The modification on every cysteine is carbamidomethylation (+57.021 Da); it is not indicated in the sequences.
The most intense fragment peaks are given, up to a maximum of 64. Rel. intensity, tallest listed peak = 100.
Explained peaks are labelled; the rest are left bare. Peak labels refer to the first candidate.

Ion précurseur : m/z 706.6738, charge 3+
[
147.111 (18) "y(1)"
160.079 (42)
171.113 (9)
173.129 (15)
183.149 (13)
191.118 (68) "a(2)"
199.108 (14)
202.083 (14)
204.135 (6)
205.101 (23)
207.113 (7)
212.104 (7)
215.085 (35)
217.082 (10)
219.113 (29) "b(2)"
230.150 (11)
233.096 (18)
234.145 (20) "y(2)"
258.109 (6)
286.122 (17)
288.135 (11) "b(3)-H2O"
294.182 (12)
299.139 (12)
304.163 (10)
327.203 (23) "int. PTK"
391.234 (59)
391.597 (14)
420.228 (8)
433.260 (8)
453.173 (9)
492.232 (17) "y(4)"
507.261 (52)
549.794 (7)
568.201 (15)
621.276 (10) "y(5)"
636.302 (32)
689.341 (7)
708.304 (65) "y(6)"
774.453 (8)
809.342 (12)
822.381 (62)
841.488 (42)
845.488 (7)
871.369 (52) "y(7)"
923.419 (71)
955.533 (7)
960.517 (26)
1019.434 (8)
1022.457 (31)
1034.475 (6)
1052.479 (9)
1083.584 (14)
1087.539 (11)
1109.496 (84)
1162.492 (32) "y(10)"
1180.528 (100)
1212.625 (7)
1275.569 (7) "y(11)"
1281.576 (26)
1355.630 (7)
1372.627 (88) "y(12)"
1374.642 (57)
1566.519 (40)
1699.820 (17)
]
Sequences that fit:
- AFSNPTKPIGSFYSEEESK [0.99]
PTMs: none | Molecular formula: C95H140N22O33 | Theoretical neutral mass: 2116.9953 Da | Precursor mass error: +2.0 ppm | Matched intensity: 28% | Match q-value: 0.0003 | Protein match: Carbamate kinase (yqeA, A0A0B7GV03) | Observed mass: 2117.000 Da | Order taken from the database: A1-F2, S3-K7, G10-F12
Apparently also in the isolation window: MTAGETWESCIK (2+, m/z 706.81): 233.096 = b(2) | 420.228 = y(3) | 507.261 = y(4) | 636.302 = y(5) | 822.381 = y(6) | 1052.479 = y(8) | 1109.496 = y(9) | 1180.528 = y(10) | 1281.576 = y(11)

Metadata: Cell pellets lysed in SDS/DTT with heating and sonication, FASP digestion with trypsin, desalted; nanoLC on a 50 cm C18 column with a 90 min gradient; Q Exactive data-dependent top-10 HCD. Recorded for this sample: organism: Treponema phagedenis; material: cell pellet. For digestion, trypsin was used. Recorded on Q Exactive.